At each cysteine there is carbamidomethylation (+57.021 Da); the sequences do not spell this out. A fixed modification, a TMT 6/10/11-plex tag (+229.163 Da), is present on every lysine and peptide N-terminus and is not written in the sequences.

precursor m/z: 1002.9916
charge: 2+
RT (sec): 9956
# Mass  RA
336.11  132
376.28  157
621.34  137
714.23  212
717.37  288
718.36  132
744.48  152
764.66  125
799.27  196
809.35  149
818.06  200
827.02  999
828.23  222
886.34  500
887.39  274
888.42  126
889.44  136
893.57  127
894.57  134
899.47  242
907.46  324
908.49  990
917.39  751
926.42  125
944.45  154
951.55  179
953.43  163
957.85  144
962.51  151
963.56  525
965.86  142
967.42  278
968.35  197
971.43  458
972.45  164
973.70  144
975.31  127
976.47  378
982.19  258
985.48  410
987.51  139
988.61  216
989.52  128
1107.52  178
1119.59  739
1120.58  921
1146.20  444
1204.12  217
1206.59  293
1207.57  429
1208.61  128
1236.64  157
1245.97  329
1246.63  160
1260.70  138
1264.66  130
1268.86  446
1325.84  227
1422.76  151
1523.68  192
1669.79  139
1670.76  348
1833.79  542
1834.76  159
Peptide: DLYANTVLSGGTTM[+15.9949]YPG
Chance of being right: 0.45
Alternatives: DLYANTVLSGGTTMYP[+15.9949]G, 0.25
Observed mass: 2003.969 Da
Fragment annotation under the best match:
- 336.11: y3 +YPG
- 799.27: y8
- 886.34: y9 +S
- 621.34: b3 +DLY
- 907.46: b6 +ANT
- 1119.59: b8 +VL
- 1206.59: b9 +S
- 1669.79: b14
- 889.44: b6-18
- 988.61: b7-18
- 1246.63: b10-17
- 887.39: y9 isotope

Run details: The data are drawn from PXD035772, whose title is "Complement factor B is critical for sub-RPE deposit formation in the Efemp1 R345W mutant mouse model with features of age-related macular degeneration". Sample source (organism): Mus musculus. The protease used was trypsin. Measured on Orbitrap Fusion Lumos (CID). Fragment tolerance: 0.5 m/z.